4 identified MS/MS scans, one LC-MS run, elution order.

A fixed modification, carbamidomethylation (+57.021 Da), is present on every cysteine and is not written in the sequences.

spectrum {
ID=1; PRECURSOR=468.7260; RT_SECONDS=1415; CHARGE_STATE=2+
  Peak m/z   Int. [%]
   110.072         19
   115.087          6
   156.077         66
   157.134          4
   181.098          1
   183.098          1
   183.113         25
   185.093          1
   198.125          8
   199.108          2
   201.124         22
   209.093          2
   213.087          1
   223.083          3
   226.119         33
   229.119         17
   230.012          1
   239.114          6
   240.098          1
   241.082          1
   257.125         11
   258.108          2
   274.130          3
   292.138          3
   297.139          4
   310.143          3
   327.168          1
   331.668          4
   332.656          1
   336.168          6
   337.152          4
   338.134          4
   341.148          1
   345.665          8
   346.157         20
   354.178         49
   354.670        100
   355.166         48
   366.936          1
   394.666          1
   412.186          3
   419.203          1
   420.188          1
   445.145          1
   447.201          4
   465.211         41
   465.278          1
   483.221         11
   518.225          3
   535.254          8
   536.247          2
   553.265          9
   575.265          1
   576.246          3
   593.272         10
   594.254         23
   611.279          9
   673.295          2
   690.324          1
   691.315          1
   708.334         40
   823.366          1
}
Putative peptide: IDPQEPTH
Assignment confidence: very strong
Matched intensity: 78%
Protein match: Fc receptor-like protein 3 (FCRL3, Q96P31)
Residues: 630-637
Species: Homo sapiens
Measured neutral mass: 935.437 Da
Fragment matches: 110.07: imm. H; 156.08: y1; 181.10: internal PT-H2O; 185.09: internal DP-CO; 198.13: internal PQ-CO; 199.11: internal PT; 201.12: a2; 213.09: internal DP; 226.12: internal PQ; 229.12: b2; 239.11: y2-H2O; 240.10: internal QE-H2O; 257.13: y2; 258.11: internal QE; 297.14: y5-H2O++; 336.17: y3-H2O; 341.15: internal DPQ; 345.67: y6-H2O++; 346.16: y6-NH3++; 354.18: y3; 354.67: y6++; 412.19: y7++; 465.21: y4-H2O; 483.22: y4; 553.27: internal PQEPT; 593.27: y5-H2O; 594.25: y5-NH3; 611.28: y5; 690.32: y6-H2O; 708.33: y6; 823.37: y7

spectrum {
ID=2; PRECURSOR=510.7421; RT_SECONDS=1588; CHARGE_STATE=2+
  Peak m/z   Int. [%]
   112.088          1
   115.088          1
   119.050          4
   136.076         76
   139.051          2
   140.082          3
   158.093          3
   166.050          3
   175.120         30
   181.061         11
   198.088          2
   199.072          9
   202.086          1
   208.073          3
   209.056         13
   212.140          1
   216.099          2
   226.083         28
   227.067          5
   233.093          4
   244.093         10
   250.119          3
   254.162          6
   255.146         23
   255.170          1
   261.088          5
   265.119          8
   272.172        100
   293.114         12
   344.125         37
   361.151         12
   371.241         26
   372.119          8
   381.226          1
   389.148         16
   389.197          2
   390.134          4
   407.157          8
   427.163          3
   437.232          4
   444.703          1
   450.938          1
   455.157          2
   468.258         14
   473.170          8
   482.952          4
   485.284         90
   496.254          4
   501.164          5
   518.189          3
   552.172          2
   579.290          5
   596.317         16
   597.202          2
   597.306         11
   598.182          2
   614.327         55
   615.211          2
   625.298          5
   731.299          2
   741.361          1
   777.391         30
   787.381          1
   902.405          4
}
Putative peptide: ENYENVPR
Assignment confidence: very strong
Matched intensity: 76%
Protein match: Fc receptor-like protein 3 (FCRL3, Q96P31)
Residues: 720-727
Species: Homo sapiens
Measured neutral mass: 1019.470 Da
Fragment matches: 112.09: imm. R-NH3; 136.08: imm. Y; 158.09: y1-NH3; 175.12: y1; 216.10: a2; 226.08: b2-H2O; 227.07: b2-NH3; 244.09: b2; 254.16: y2-H2O; 255.15: y2-NH3; 265.12: internal YE-CO; 272.17: y2; 293.11: internal YE; 371.24: y3; 389.15: b3-H2O; 389.20: y6++; 390.13: b3-NH3; 407.16: b3; 468.26: y4-NH3; 485.28: y4; 518.19: b4-H2O; 596.32: y5-H2O; 597.31: y5-NH3; 614.33: y5; 731.30: b6-H2O; 777.39: y6

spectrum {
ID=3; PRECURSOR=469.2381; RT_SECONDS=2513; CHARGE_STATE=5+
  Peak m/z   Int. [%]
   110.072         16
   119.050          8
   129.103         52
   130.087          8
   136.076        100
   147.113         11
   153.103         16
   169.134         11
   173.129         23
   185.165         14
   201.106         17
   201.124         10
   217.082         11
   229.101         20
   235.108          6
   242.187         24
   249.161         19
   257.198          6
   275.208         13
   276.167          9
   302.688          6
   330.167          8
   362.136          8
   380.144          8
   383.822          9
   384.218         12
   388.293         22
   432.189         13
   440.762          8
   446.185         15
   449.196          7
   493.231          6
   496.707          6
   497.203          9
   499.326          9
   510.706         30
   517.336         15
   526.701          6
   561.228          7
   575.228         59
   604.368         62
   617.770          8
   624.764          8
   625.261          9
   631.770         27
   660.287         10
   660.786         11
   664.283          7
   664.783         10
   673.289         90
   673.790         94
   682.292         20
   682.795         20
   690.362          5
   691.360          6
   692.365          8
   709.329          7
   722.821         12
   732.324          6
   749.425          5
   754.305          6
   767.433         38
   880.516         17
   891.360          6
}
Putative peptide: PMMHQEHEELTVLYSELKK
Assignment confidence: very strong
Matched intensity: 82%
Protein match: Fc receptor-like protein 3 (FCRL3, Q96P31)
Residues: 679-697
Species: Homo sapiens
Measured neutral mass: 2341.154 Da
Fragment matches: 110.07: imm. H; 129.10: y1-H2O; 130.09: y1-NH3; 136.08: imm. Y; 147.11: y1; 173.13: internal TV-CO; 201.11: a2; 201.12: internal TV; 217.08: internal SE; 229.10: b2; 242.19: internal LK; 257.20: y2-H2O; 275.21: y2; 302.69: y5++; 330.17: internal SEL; 362.14: internal YSE-H2O; 380.14: internal YSE; 383.82: b9+++; 384.22: y6++; 388.29: y3; 440.76: y7++; 446.19: b7++; 493.23: internal LYSE; 497.20: b4; 499.33: y4-H2O; 510.71: b8++; 517.34: y4; 575.23: b9++; 604.37: y5; 625.26: b5; 631.77: b10++; 673.29: b11-H2O++; 673.79: b11-H2O++ 13C; 682.29: b11++; 682.80: b11++ 13C; 722.82: b12-H2O++; 749.43: y6-H2O; 754.31: b6; 767.43: y6; 880.52: y7; 891.36: b7

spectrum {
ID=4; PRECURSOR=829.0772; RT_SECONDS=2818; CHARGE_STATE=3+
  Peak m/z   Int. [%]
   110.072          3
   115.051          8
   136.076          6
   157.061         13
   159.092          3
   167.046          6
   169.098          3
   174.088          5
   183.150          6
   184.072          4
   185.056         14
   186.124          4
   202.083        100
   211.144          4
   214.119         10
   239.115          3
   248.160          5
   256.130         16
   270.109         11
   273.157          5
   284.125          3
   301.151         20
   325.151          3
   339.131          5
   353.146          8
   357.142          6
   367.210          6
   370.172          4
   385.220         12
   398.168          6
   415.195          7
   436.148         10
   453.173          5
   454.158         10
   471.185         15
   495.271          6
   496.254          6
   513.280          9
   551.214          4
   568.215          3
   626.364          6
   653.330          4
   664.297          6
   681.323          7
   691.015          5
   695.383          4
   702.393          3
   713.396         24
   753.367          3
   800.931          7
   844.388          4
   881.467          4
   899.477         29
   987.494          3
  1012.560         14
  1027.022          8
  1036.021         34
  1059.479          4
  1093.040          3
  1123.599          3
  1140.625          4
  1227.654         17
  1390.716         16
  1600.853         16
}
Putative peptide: SNVNPGDSNPIYSQIWSIQHTK
Assignment confidence: very strong
Matched intensity: 78%
Protein match: Fc receptor-like protein 3 (FCRL3, Q96P31)
Residues: 651-672
Species: Homo sapiens
Measured neutral mass: 2484.210 Da
Fragment matches: 110.07: imm. H; 136.08: imm. Y; 159.09: imm. W; 174.09: a2; 183.15: internal PI-CO; 184.07: b2-H2O; 185.06: b2-NH3; 186.12: internal NV-CO; 202.08: b2; 211.14: internal PI; 214.12: internal NV; 239.12: internal HT; 248.16: y2; 270.11: internal PGD; 273.16: a3; 284.13: b3-NH3; 301.15: b3; 357.14: internal PGDS; 367.21: y3-H2O; 385.22: y3; 398.17: b4-NH3; 415.20: b4; 471.19: internal PGDSN; 495.27: y4-H2O; 496.25: y4-NH3; 513.28: y4; 626.36: y5; 695.38: y6-H2O; 713.40: y6; 800.93: y13++; 881.47: y7-H2O; 899.48: y7; 987.49: y17++; 1012.56: y8; 1027.02: y18-H2O++; 1036.02: y18++; 1093.04: y19++; 1123.60: y9-NH3; 1140.63: y9; 1227.65: y10; 1390.72: y11; 1600.85: y13

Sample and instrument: The sample originates from Homo sapiens. Acquired with HCD fragmentation.